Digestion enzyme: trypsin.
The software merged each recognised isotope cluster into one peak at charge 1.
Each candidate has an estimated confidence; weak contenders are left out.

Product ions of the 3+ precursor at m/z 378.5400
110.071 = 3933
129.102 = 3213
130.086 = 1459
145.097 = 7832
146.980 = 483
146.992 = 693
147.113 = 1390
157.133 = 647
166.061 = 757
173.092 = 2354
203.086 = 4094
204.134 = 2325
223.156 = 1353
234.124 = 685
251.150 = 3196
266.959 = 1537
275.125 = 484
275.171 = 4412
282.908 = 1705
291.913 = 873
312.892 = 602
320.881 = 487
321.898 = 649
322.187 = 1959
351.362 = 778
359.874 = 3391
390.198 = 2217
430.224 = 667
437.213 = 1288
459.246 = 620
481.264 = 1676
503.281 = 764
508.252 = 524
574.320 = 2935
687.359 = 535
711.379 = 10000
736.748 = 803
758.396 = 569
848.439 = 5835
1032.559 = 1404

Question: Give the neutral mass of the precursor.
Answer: 1132.598 Da, obtained as 3 × (m/z − 1.00728).

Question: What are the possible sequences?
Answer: TALHHAIDAGK [99%]

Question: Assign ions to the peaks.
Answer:
* 147.113 = y1
* 204.134 = y2
* 275.171 = y3
* 390.198 = y4
* 503.281 = y5
* 574.320 = y6
* 711.379 = y7
* 848.439 = y8
* 481.264 = y9++
* 1032.559 = y10
* 173.092 = b2
* 430.224 = b8++
* 129.102 = y1-H2O
* 130.086 = y1-NH3
* 145.097 = a2
* 223.156 = internal LH-CO
* 251.150 = internal LH
* 275.125 = internal HH
* 322.187 = internal ALH
* 437.213 = internal HAID
* 459.246 = internal ALHH
* 110.071 = immonium H